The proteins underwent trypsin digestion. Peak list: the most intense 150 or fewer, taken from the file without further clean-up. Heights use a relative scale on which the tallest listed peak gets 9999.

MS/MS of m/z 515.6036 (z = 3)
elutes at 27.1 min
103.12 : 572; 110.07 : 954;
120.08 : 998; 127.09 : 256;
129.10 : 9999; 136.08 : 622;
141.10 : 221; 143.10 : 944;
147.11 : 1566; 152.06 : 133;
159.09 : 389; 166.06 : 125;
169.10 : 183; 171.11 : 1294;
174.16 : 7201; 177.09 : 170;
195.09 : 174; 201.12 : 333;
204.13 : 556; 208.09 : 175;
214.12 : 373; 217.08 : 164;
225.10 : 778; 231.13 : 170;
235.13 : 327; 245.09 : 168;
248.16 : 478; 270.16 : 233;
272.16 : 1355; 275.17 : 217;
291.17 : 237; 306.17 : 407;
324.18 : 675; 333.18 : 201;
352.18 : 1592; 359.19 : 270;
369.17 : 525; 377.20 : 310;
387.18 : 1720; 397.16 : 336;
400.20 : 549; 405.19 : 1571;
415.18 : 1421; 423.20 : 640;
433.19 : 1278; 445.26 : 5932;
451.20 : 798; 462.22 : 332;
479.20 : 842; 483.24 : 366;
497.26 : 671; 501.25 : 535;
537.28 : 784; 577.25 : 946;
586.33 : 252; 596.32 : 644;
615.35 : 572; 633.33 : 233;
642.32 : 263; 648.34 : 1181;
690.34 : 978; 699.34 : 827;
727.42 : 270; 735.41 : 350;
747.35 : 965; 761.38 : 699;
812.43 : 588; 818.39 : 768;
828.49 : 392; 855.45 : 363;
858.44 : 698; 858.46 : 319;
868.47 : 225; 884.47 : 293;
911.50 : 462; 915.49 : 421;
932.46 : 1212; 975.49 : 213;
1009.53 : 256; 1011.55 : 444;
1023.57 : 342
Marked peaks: 147.11 (y1 +K) | 204.13 (y2 +G) | 333.18 (y3 +E) | 462.22 (y4 +E) | 577.25 (y5 +D) | 690.34 (y6 +L) | 747.35 (y7 +G) | 818.39 (y8 +A) | 400.20 (b3 +YVH) | 501.25 (b4 +T) | 727.42 (b6 +II) | 129.10 (y1-H2O) | 483.24 (b4-H2O) | 596.32 (b5-H2O) | 110.07 (immonium H) | 136.08 (immonium Y)
Peptide candidates:
1. YVHTIIAGLDEEGK (confidence 99%)
Chemical formula: C69H109N17O23; Monoisotopic mass: 1543.7882 Da; Explained intensity: 30%; Cleavages seen: 10 of 13; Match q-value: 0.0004; Precursor neutral mass: 1543.789 Da; Order taken from the database: Y1-H3